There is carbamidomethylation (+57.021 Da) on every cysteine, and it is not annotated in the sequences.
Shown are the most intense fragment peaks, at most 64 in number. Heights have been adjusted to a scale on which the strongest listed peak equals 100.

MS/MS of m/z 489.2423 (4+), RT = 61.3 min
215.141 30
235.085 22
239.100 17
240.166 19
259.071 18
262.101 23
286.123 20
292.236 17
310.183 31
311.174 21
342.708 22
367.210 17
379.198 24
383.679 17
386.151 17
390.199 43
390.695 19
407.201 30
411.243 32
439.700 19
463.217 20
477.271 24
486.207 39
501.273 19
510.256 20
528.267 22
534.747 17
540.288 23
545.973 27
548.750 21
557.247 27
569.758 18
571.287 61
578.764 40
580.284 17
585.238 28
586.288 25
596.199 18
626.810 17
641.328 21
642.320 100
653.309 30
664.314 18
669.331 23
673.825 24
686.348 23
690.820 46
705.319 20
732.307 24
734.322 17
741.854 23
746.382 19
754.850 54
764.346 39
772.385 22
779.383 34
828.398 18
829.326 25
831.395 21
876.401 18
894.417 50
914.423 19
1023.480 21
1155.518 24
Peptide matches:
- WLKEELNFDHAFNYK, probability 0.90
Intensity explained: 34% | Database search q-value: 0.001 | Measured neutral mass: 1952.940 Da | Residues the ladder does not order: W1-E5, N7-F8, F12-K15
Matched peaks:
215.141 30 ?
235.085 22 ?
239.100 17 ?
240.166 19 ?
259.071 18 ?
262.101 23 ?
286.123 20 ?
292.236 17 ?
310.183 31 ?
311.174 21 ?
342.708 22 ?
367.210 17 ?
379.198 24 ?
383.679 17 ?
386.151 17 ?
390.199 43 y6²⁺
390.695 19 ?
407.201 30 ?
411.243 32 b3-NH3
439.700 19 ?
463.217 20 ?
477.271 24 ?
486.207 39 ?
501.273 19 ?
510.256 20 ?
528.267 22 ?
534.747 17 ?
540.288 23 b4-NH3
545.973 27 ?
548.750 21 ?
557.247 27 ?
569.758 18 y9-NH3²⁺
571.287 61 y4
578.764 40 ?
580.284 17 ?
585.238 28 ?
586.288 25 ?
596.199 18 ?
626.810 17 ?
641.328 21 ?
642.320 100 y5
653.309 30 ?
664.314 18 ?
669.331 23 b5-NH3
673.825 24 ?
686.348 23 b5
690.820 46 y11-NH3²⁺
705.319 20 ?
732.307 24 ?
734.322 17 ?
741.854 23 ?
746.382 19 ?
754.850 54 y12-H2O²⁺
764.346 39 ?
772.385 22 ?
779.383 34 y6
828.398 18 ?
829.326 25 ?
831.395 21 ?
876.401 18 y7-H2O
894.417 50 y7
914.423 19 ?
1023.480 21 y8-H2O
1155.518 24 y9

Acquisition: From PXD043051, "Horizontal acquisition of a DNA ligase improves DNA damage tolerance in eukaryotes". The analysed material came from Adineta vaga. Conditions of this sample: material: whole animal soluble protein extract. Protease: trypsin. Spectra from timsTOF Pro.